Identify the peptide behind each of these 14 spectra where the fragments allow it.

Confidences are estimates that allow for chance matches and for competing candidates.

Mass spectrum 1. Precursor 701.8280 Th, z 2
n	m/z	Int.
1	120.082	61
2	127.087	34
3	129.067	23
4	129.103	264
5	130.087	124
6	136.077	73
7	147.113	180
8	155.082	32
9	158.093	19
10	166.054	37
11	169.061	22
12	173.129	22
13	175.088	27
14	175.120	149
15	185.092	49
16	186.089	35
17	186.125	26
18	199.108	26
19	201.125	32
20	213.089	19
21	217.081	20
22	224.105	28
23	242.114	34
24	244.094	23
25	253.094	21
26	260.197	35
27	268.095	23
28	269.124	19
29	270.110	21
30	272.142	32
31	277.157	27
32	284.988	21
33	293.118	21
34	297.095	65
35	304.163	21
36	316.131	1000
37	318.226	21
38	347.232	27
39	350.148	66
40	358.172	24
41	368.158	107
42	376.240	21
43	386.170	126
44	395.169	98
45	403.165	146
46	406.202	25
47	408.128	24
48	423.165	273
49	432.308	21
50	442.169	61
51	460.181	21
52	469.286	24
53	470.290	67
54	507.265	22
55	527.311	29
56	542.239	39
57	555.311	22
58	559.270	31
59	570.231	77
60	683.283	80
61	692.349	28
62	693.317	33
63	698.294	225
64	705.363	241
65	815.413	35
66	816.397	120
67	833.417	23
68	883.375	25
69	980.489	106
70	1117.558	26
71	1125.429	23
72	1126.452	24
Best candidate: [+27.9949]-QEHFQPTC[+57.0215]SIK
Probability: 90%
Error: +4.8 ppm
Precursor neutral mass: 1401.641 Da
Peak labels: 120.08 is F immonium, 129.07 is a1, 129.10 is y1-H2O, 130.09 is y1-NH3, 147.11 is y1, 260.20 is y2, 268.10 is b2-H2O, 347.23 is y3, 395.17 is a3, 423.17 is b3, 507.27 is y4, 542.24 is a4, 559.27 is y9 2+, 570.23 is b4, 693.32 is precursor-NH3 2+, 698.29 is b5, 705.36 is y6, 815.41 is y7-H2O, 816.40 is y7-NH3, 833.42 is y7, 980.49 is y8, 1117.56 is y9, 1125.43 is b9-H2O

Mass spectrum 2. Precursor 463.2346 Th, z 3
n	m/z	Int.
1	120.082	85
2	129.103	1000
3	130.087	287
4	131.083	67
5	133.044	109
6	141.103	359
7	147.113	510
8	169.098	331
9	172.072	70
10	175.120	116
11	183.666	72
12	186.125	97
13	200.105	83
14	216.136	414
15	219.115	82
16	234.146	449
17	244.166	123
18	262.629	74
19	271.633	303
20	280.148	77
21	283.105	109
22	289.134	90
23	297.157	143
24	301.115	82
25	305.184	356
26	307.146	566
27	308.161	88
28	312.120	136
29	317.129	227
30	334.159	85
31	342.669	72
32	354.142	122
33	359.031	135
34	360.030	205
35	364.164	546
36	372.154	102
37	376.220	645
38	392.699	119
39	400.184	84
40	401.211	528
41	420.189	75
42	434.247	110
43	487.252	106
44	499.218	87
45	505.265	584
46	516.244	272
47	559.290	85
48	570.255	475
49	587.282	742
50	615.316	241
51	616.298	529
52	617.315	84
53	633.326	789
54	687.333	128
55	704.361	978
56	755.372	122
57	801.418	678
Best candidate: SKEGNAPAQEAASK
Probability: 99%
Error: +5.8 ppm
Precursor neutral mass: 1386.682 Da
Peak labels: 129.10 is y1-H2O, 130.09 is y1-NH3, 141.10 is internal AP-CO, 147.11 is y1, 169.10 is internal AP, 172.07 is internal GN, 200.11 is internal AQ, 216.14 is b2, 234.15 is y2, 283.11 is internal EGN-H2O, 297.16 is internal PAQ, 301.12 is internal EGN, 305.18 is y3, 308.16 is y6-H2O 2+, 334.16 is b7-NH3 2+, 342.67 is b7 2+, 372.15 is internal EGNA, 376.22 is y4, 392.70 is y8-NH3 2+, 400.18 is internal AQEA, 401.21 is y8 2+, 487.25 is y5-H2O, 499.22 is b5-NH3, 505.27 is y5, 516.24 is b5, 559.29 is a6, 570.26 is b6-NH3, 587.28 is b6, 615.32 is y6-H2O, 616.30 is y6-NH3, 633.33 is y6, 687.33 is y7-NH3, 704.36 is y7, 755.37 is b8, 801.42 is y8

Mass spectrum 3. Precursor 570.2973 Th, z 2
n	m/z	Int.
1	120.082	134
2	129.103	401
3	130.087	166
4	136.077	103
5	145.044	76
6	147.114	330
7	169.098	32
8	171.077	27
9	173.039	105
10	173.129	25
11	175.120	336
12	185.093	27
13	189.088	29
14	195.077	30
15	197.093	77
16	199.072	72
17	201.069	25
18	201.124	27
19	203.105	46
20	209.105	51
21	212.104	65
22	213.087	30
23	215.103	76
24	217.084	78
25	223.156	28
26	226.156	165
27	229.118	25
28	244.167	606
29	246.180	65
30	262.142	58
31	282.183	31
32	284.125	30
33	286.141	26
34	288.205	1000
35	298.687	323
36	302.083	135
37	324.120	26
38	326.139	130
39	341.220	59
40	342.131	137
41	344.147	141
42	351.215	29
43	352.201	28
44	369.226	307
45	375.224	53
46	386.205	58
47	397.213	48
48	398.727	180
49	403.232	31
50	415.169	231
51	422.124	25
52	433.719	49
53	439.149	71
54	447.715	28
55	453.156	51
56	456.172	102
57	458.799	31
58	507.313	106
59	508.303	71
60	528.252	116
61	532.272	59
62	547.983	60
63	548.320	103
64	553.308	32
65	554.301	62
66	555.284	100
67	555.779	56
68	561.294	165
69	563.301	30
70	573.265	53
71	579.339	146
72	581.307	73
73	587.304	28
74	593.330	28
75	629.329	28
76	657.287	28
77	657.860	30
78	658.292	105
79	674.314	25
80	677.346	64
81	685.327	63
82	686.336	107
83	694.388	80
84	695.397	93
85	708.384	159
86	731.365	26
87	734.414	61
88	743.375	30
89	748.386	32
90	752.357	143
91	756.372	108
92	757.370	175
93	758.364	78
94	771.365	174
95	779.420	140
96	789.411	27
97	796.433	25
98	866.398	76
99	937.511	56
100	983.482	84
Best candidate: [+27.9949]-VSEAEARPPR
Probability: 70%
Could also be: VS[+27.9949]EAEARPPR (prob. 20%)
Precursor neutral mass: 1138.580 Da
Peak labels for the leading candidate: 175.12 is y1, 197.09 is b2-H2O, 215.10 is b2, 298.69 is y5 2+, 326.14 is b3-H2O, 344.15 is b3, 351.22 is y3-H2O, 352.20 is y3-NH3, 369.23 is y3, 398.73 is y7 2+, 508.30 is y4-NH3, 561.29 is precursor-H2O 2+, 579.34 is y5-NH3, 708.38 is y6-NH3, 743.38 is a7, 771.37 is b7, 779.42 is y7-NH3

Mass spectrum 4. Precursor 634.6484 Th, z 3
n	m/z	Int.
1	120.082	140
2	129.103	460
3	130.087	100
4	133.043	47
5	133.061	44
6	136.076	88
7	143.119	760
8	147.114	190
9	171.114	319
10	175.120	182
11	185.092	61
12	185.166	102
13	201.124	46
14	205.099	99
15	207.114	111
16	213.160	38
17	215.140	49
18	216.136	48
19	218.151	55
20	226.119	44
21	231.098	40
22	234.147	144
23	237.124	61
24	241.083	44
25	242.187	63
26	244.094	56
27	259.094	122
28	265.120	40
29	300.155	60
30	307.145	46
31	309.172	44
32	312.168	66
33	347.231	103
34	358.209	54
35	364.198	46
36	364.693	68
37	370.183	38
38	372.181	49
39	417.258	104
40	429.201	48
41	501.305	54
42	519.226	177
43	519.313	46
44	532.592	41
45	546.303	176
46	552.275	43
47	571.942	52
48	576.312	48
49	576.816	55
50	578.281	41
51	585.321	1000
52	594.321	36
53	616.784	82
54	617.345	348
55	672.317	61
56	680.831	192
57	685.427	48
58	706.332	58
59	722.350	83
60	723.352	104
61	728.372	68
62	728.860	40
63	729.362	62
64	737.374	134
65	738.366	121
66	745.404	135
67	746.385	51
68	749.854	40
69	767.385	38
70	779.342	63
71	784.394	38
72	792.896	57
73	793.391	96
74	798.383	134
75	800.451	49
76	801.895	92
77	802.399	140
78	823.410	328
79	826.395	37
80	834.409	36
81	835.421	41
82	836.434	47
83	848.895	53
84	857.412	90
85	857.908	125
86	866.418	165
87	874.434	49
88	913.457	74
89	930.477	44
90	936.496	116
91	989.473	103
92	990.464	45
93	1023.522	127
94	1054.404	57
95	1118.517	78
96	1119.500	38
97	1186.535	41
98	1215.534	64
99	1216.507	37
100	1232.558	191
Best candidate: GLEELKNES[+27.9949]EQAENKR
Probability: 90%
Error: +5.6 ppm
Precursor neutral mass: 1900.923 Da
Peak labels: 143.12 is a2, 171.11 is b2, 175.12 is y1, 300.16 is b3, 309.17 is y5 2+, 364.20 is y6-H2O 2+, 364.69 is y6-NH3 2+, 372.18 is internal LEE, 417.26 is y3, 429.20 is b4, 546.30 is y4, 616.78 is y10 2+, 617.35 is y5, 672.32 is y11-NH3 2+, 680.83 is y11 2+, 728.37 is y6-NH3, 728.86 is y12-NH3 2+, 729.36 is y12-NH3 2+ isotope, 737.37 is y12 2+, 745.40 is y6, 792.90 is y13-H2O 2+, 793.39 is y13-H2O 2+ isotope, 801.90 is y13 2+, 802.40 is y13 2+ isotope, 857.41 is y7-NH3, 857.91 is y14-NH3 2+, 866.42 is y14 2+, 989.47 is y8, 1118.52 is y9, 1215.53 is y10-NH3, 1232.56 is y10

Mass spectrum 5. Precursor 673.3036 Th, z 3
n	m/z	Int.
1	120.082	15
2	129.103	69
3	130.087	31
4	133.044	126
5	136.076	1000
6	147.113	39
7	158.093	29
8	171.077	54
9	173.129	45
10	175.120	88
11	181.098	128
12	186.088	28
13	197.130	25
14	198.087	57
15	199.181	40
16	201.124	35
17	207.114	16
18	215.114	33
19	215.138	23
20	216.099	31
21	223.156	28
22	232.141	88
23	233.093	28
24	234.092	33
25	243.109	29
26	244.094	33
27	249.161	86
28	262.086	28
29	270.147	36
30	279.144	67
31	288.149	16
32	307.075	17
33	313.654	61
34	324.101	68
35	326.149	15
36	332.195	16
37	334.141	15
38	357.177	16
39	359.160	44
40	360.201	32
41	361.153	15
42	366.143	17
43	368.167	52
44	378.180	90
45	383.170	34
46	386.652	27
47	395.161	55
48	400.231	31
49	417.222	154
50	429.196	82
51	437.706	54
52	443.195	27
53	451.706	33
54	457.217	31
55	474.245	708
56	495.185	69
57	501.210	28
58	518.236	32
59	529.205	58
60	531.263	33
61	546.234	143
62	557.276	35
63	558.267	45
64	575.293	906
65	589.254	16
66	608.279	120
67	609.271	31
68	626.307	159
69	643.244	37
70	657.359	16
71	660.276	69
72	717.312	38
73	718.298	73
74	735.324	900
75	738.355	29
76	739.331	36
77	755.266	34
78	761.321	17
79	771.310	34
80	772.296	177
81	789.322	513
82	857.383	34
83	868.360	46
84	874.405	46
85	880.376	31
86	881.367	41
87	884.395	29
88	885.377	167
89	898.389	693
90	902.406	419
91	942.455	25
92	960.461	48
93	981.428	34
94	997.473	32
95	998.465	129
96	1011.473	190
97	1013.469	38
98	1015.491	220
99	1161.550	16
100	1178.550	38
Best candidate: DGAAGRTSDALC[+57.0215]ETAQ[+0.9840]HEK
Probability: 30%
Precursor neutral mass: 2016.889 Da
Peak labels: 129.10 is y1-H2O, 130.09 is y1-NH3, 133.04 is C(cam) immonium, 147.11 is y1, 207.11 is y3 2+, 216.10 is a3, 244.09 is b3, 443.20 is b10-NH3 2+, 451.71 is b10 2+, 874.41 is a10, 884.40 is b10-H2O, 885.38 is b10-NH3, 902.41 is b10, 997.47 is b11-H2O, 998.47 is b11-NH3, 1015.49 is b11

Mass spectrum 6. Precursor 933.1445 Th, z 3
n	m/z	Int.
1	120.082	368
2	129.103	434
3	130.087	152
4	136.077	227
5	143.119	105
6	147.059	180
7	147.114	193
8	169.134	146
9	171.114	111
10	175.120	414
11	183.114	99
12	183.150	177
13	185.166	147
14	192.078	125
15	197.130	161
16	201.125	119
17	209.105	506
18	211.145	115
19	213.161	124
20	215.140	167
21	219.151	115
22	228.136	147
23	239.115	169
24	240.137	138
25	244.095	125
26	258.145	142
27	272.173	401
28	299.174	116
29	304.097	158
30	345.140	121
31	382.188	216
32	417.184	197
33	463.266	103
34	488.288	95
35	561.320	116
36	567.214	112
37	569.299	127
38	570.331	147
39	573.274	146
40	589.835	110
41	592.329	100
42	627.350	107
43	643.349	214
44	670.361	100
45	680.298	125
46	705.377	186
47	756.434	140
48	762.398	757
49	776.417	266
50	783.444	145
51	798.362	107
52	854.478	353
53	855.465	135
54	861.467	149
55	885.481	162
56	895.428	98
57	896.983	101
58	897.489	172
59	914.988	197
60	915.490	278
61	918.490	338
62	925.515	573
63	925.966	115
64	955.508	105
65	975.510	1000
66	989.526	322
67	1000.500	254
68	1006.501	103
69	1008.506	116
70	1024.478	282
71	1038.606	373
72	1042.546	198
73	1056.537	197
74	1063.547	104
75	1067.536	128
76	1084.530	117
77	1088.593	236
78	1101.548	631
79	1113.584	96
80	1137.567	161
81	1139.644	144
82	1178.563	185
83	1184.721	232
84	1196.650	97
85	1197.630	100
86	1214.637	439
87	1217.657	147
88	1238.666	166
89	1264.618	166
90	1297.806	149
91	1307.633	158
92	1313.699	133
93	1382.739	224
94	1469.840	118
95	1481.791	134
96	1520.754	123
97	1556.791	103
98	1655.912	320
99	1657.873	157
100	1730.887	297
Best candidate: VGIC[+71.0371]ELPFHPISSEEIGGVGGTC[+57.0215]VIR
Probability: 30%
Precursor neutral mass: 2796.412 Da
Peak labels: 120.08 is F immonium, 129.10 is a2, 175.12 is y1, 228.14 is internal IGG, 382.19 is internal PFH, 417.18 is internal IC[+71.0371]E, 573.27 is b5, 592.33 is internal PFHPI, 705.38 is y6, 762.40 is y7, 861.47 is y8, 918.49 is y9, 925.97 is y18-NH3 2+, 975.51 is y10, 1056.54 is y20 2+, 1067.54 is b9, 1088.59 is y11, 1264.62 is y23 2+, 1520.75 is y15, 1730.89 is y17

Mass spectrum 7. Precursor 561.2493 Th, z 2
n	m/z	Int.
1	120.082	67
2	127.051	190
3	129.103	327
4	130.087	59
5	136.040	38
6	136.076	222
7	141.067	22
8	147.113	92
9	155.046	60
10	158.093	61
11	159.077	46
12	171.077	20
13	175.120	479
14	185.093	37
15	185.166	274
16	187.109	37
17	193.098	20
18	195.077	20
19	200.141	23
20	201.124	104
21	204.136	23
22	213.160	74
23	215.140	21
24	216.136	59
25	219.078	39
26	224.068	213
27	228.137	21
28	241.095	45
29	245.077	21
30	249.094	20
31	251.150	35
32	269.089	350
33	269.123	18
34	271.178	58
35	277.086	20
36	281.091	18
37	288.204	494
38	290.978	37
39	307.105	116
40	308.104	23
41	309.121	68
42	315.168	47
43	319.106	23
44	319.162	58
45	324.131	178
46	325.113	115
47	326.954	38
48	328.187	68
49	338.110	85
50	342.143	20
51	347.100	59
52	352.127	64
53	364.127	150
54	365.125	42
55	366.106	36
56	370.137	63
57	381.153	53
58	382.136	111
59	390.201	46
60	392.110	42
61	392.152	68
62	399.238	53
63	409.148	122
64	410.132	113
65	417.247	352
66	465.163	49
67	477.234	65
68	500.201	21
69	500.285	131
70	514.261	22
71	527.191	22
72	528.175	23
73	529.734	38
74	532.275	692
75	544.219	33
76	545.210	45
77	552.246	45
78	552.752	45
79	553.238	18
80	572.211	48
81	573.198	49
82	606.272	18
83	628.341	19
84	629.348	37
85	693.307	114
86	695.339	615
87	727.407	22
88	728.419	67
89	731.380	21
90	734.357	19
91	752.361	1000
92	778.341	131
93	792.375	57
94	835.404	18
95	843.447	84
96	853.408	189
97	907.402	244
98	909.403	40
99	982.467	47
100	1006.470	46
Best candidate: N[-17.0265]GNTGYDEIR
Probability: 60%
Could also be: NGN[-17.0265]TGYDEIR (prob. 15%)
Precursor neutral mass: 1120.484 Da
Peak labels for the leading candidate: 127.05 is a2, 136.08 is Y immonium, 141.07 is internal TG-H2O, 155.05 is b2, 158.09 is y1-NH3, 159.08 is internal TG, 175.12 is y1, 241.10 is a3, 245.08 is internal DE, 269.09 is b3, 271.18 is y2-NH3, 288.20 is y2, 342.14 is a4, 352.13 is b4-H2O, 370.14 is b4, 399.24 is y3-H2O, 409.15 is b5-H2O, 410.13 is b5-NH3, 417.25 is y3, 465.16 is internal GYDE, 514.26 is y4-H2O, 532.28 is y4, 552.25 is precursor-H2O 2+, 552.75 is precursor-H2O 2+ isotope, 572.21 is b6-H2O, 573.20 is b6-NH3, 695.34 is y5, 734.36 is y6-H2O, 752.36 is y6, 835.40 is y7-H2O, 853.41 is y7, 1006.47 is y9-H2O

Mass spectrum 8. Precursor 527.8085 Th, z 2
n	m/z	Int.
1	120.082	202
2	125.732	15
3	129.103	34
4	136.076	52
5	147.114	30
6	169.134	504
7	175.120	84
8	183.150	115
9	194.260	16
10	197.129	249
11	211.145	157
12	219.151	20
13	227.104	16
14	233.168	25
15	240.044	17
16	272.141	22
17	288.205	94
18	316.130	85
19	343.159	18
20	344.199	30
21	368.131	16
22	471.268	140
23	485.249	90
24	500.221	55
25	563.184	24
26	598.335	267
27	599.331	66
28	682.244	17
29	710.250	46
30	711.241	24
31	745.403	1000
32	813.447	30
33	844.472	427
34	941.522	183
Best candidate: IPVFLD[-18.0106]GGVR
Probability: 85%
Error: +5.1 ppm
Precursor neutral mass: 1053.602 Da
Peak labels: 120.08 is F immonium, 169.13 is internal PV-CO, 175.12 is y1, 183.15 is a2, 197.13 is internal PV, 211.15 is b2, 344.20 is internal PVF, 471.27 is y9 2+, 485.25 is y5, 598.34 is y6, 745.40 is y7, 844.47 is y8, 941.52 is y9

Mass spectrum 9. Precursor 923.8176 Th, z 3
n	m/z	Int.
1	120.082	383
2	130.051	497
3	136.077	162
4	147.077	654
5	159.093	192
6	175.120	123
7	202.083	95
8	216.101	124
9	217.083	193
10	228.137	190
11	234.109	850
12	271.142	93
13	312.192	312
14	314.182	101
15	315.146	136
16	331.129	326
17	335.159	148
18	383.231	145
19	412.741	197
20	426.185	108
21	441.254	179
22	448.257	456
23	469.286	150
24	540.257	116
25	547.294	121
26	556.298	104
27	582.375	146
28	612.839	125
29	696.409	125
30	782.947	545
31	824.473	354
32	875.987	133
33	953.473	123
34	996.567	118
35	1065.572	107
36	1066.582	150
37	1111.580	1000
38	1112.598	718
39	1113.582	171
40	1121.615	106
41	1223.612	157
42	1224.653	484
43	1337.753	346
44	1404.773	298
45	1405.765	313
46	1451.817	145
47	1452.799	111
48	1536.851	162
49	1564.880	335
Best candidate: none found
Precursor neutral mass: 2768.431 Da

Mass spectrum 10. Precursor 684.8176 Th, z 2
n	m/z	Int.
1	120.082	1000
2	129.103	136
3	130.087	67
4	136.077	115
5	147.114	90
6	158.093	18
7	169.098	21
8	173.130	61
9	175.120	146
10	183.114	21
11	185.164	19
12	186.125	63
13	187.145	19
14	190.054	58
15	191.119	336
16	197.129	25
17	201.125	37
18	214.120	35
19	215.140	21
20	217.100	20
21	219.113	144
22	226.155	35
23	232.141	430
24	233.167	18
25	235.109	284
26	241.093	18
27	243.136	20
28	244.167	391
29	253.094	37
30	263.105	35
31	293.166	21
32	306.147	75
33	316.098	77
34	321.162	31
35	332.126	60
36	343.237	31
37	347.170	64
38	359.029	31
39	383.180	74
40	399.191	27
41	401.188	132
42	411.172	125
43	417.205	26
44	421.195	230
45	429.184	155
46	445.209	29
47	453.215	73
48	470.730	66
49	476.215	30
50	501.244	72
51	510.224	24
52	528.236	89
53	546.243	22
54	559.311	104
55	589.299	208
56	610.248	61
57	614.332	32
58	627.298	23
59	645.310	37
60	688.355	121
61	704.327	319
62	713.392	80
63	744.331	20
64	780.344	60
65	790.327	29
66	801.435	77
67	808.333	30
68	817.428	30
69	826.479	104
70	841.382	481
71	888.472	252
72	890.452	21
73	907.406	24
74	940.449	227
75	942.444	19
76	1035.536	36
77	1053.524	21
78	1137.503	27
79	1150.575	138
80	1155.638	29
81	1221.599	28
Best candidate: C[+39.9949]ATIVHDLEDGR
Probability: 70%
Precursor neutral mass: 1367.621 Da
Peak labels: 158.09 is y1-NH3, 175.12 is y1, 232.14 is y2, 316.10 is b3, 347.17 is y3, 401.19 is a4, 411.17 is b4-H2O, 421.20 is y7 2+, 429.18 is b4, 470.73 is y8 2+, 476.22 is y4, 589.30 is y5, 704.33 is y6, 780.34 is b7, 841.38 is y7, 940.45 is y8, 1035.54 is y9-H2O, 1053.52 is y9, 1137.50 is b10

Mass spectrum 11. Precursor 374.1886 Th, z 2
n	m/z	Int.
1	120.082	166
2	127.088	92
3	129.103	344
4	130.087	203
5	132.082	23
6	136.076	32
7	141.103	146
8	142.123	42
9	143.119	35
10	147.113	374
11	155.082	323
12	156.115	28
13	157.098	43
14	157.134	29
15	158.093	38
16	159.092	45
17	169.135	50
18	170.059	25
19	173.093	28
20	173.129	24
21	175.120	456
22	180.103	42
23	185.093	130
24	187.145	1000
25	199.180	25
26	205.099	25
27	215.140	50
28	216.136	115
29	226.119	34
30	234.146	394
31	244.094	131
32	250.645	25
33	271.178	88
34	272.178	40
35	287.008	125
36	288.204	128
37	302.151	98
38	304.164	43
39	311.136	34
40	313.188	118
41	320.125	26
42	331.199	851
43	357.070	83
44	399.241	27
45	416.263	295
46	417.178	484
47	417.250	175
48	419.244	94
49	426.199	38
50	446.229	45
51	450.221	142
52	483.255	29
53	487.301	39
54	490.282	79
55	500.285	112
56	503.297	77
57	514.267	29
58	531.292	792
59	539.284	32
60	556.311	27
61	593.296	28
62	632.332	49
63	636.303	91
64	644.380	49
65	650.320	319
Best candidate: PGFDPSK
Probability: 99%
Error: +3.7 ppm
Precursor neutral mass: 746.363 Da
Peak labels: 120.08 is F immonium, 127.09 is a2, 129.10 is y1-H2O, 130.09 is y1-NH3, 147.11 is y1, 155.08 is b2, 216.14 is y2-H2O, 234.15 is y2, 302.15 is b3, 313.19 is y3-H2O, 320.13 is internal GFD, 331.20 is y3, 417.18 is b4, 446.23 is y4, 593.30 is y5, 650.32 is y6

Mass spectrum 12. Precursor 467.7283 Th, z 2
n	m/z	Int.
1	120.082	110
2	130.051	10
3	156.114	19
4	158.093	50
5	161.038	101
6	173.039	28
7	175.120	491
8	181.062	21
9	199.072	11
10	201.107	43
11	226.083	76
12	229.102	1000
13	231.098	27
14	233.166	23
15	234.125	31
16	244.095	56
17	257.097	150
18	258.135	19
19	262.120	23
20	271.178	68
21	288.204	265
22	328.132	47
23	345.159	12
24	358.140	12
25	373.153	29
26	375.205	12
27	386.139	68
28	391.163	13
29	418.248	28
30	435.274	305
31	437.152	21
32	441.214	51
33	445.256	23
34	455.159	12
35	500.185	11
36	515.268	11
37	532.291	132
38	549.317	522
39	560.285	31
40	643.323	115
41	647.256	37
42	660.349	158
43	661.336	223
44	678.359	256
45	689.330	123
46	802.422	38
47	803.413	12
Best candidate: C[+39.9949]LENFLR
Probability: 70%
Precursor neutral mass: 933.442 Da
Peak labels: 120.08 is F immonium, 158.09 is y1-NH3, 175.12 is y1, 226.08 is internal EN-H2O, 229.10 is a2, 234.13 is internal NF-CO, 244.10 is internal EN, 257.10 is b2, 262.12 is internal NF, 271.18 is y2-NH3, 288.20 is y2, 358.14 is a3, 373.15 is internal ENF-H2O, 375.21 is internal NFL, 386.14 is b3, 391.16 is internal ENF, 418.25 is y3-NH3, 435.27 is y3, 500.19 is b4, 532.29 is y4-NH3, 549.32 is y4, 647.26 is b5, 660.35 is y5-H2O, 661.34 is y5-NH3, 678.36 is y5

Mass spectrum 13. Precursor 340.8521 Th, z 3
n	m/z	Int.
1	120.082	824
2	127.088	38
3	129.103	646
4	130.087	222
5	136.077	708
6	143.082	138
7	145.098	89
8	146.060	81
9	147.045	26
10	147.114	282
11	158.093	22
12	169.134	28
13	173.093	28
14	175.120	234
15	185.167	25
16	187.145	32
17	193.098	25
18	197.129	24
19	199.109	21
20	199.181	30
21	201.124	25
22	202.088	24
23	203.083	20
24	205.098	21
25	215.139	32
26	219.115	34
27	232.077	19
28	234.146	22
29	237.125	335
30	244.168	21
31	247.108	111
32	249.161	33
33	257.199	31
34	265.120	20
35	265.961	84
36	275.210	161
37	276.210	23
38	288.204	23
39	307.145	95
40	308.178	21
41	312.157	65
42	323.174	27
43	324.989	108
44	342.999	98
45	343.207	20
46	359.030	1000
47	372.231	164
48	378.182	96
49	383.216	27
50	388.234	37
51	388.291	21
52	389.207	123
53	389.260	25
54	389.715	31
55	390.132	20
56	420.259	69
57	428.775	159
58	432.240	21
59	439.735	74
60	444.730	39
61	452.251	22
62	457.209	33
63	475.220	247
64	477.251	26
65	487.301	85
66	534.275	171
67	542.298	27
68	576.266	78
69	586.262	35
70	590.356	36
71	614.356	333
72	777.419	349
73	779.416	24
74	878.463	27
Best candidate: AATYD[-18.0106]EIKK
Probability: 50%
Could also be: AATYDE[-18.0106]IKK (prob. 40%)
Precursor neutral mass: 1019.534 Da
Peak labels for the leading candidate: 129.10 is y1-H2O, 130.09 is y1-NH3, 136.08 is Y immonium, 143.08 is b2, 147.11 is y1, 257.20 is y2-H2O, 275.21 is y2, 388.29 is y3, 389.21 is y6 2+, 390.13 is internal YD[-18.0106]E, 439.74 is y7 2+, 614.36 is y5, 777.42 is y6, 878.46 is y7

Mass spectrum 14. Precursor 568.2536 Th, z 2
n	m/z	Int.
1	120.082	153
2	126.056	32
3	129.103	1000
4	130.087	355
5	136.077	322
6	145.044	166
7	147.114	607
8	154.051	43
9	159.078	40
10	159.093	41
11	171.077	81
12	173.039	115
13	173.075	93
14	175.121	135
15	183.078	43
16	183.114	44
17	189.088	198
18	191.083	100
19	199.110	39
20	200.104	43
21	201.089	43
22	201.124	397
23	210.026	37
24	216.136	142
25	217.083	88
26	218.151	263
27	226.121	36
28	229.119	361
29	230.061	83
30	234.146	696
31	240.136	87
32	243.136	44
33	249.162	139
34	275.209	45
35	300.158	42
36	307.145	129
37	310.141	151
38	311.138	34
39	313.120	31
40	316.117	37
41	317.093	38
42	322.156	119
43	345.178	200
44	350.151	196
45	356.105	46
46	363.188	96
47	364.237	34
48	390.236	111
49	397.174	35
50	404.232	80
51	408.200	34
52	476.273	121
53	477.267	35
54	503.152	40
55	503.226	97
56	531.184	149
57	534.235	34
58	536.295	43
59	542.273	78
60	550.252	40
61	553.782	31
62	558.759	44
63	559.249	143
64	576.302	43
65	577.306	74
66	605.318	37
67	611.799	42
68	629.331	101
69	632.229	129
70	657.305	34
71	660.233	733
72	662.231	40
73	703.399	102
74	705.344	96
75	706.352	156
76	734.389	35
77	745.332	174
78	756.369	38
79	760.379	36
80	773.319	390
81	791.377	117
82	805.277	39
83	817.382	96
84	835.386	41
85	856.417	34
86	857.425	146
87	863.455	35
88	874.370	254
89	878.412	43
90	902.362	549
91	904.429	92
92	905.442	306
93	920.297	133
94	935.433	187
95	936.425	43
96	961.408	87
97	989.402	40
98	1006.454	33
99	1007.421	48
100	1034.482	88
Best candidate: no peptide assigned
Precursor neutral mass: 1134.493 Da

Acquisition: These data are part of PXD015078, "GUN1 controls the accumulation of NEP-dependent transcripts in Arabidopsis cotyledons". The sample material stems from Arabidopsis thaliana. Soluble protein extracts from 6-day-old seedlings grown on plates with or without the plastid translation inhibitor lincomycin were analysed by DDA proteomics to find chloroplast transit peptide fragments. Wild type and gun1 mutants were compared; the runs here are wild type (Col-0) only. Proteins were subjected to digestion with trypsin. Spectrometer: Q Exactive.